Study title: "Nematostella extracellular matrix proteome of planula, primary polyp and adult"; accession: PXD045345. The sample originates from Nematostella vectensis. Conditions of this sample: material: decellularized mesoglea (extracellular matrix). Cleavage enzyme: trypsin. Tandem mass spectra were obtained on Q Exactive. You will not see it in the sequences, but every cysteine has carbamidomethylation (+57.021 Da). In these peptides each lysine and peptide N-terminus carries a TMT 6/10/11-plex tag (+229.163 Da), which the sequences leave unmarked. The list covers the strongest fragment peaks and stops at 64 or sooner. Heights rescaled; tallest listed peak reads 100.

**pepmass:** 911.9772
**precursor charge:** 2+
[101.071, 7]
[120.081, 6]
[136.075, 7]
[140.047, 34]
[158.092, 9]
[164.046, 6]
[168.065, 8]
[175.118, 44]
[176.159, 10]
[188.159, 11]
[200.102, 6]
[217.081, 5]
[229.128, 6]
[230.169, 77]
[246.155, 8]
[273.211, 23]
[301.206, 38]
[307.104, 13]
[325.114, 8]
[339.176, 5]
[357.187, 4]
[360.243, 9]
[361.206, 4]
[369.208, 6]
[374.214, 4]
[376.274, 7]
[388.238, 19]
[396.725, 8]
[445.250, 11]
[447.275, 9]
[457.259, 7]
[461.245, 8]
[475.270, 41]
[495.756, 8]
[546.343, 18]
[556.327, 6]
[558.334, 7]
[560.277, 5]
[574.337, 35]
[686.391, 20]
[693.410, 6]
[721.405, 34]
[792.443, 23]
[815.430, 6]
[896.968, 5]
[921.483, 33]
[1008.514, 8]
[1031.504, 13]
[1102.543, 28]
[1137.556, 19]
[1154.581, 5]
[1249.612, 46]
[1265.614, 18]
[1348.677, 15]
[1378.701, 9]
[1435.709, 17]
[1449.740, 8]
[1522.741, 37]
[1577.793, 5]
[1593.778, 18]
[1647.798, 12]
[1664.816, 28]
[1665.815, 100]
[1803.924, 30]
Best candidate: ASSVFAESEQLAQAR
Assignment confidence: 0.99
Formula: C75[13C]4H128N21[15N]O27
Calculated monoisotopic mass: 1821.9424 Da
Error: -1.4 ppm
Explained intensity: 68%
Source protein: Alpha-type protein kinase domain-containing protein (NEMVEDRAFT_v1g118107, A7SH28)
Protein positions: 387-401
Protein's organism: Nematostella vectensis
Measured neutral mass: 1821.940 Da
Interpreted peaks: cleaved tag (230.169), y11+ (1249.612), y1+ (175.118), b3+ (475.270), b1+ (301.206), y14+ (1522.741), b4+ (574.337), b5+ (721.405), b7+ (921.483), y10+ (1102.543), b6+ (792.443), a1+ (273.211), y6+ (686.391), b9+ (1137.556), b2+ (388.238), a4+ (546.343), b10+ (1265.614), y13+ (1435.709), y12+ (1348.677), y9+ (1031.504), y4+ (445.250), a2+ (360.243), a3+ (447.275), y1-NH3+ (158.092), b11+ (1378.701), b12+ (1449.740), b8+ (1008.514), y2+ (246.155), immonium Q (101.071), y5+ (558.334), b3-H2O+ (457.259), y2-NH3+ (229.128), b4-H2O+ (556.327), immonium F (120.081), a5+ (693.410), AQ internal (200.102), y7+ (815.430), b13+ (1577.793), ES internal (217.081), y3+ (374.214), y3-NH3+ (357.187)